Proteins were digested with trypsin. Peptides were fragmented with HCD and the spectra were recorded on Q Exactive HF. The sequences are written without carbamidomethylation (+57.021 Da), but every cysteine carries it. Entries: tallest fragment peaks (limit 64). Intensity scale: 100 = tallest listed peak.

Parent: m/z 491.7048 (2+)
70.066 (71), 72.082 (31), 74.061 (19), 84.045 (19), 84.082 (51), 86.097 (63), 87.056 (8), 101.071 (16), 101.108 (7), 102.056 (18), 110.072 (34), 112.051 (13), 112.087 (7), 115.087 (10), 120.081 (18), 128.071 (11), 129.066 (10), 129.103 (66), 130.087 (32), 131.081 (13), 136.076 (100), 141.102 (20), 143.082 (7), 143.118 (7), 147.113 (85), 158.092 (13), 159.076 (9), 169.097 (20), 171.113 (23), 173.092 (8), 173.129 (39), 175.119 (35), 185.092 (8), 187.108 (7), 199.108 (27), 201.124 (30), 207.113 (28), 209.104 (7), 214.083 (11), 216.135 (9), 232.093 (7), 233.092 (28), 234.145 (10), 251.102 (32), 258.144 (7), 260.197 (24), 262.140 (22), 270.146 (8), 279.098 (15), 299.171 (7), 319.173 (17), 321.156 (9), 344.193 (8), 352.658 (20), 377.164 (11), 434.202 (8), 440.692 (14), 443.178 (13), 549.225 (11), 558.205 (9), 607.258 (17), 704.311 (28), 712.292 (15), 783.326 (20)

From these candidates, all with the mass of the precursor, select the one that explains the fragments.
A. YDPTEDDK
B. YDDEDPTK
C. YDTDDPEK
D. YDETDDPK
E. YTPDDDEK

YDPTEDDK, option A. How many b and y ions does each candidate match? 7 for A, 4 for B, 4 for C, 4 for D and 1 for E.

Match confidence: confident, 98%
Marked peaks:
- 70.066: imm(P)
- 74.061: imm(T)
- 84.045: imm(E-H2O)
- 84.082: imm(K-NH3)
- 101.108: imm(K)
- 102.056: imm(E)
- 129.103: y1-H2O
- 130.087: y1-NH3
- 136.076: imm(Y)
- 147.113: y1
- 251.102: a2
- 262.140: y2
- 279.098: b2
- 352.658: y6++
- 377.164: y3
- 443.178: int(DPTE)
- 558.205: int(PTEDD)
- 607.258: y5
- 704.311: y6